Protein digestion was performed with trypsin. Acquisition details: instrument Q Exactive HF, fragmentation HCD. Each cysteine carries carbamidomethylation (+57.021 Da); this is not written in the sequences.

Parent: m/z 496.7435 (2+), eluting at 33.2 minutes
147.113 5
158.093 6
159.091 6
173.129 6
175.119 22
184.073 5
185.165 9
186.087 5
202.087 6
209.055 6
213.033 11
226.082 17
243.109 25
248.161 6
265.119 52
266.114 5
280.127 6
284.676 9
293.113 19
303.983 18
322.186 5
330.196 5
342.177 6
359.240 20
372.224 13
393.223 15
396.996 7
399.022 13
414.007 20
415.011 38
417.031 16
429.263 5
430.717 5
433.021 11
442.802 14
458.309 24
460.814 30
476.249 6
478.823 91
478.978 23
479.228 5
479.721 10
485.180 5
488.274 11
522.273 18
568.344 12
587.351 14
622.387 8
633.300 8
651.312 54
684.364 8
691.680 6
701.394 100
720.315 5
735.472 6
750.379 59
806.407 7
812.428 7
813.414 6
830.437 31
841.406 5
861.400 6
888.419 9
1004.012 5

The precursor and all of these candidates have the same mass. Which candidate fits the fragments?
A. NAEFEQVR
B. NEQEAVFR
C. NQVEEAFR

C, that is, NQVEEAFR.

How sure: 0.99
Annotation: [(158.093, "y1-NH3"), (175.119, "y1"), (226.082, "b2-NH3"), (243.109, "b2"), (322.186, "y2"), (342.177, "b3"), (393.223, "y3"), (430.717, "y7-H2O++"), (522.273, "y4"), (633.300, "y5-H2O"), (651.312, "y5"), (750.379, "y6"), (861.400, "y7-NH3")]
Probably mixed in: YENEVALR [z=2] - b2 293.113, y3 359.240, y4 458.309, y5 587.351, y6 701.394, y7 830.437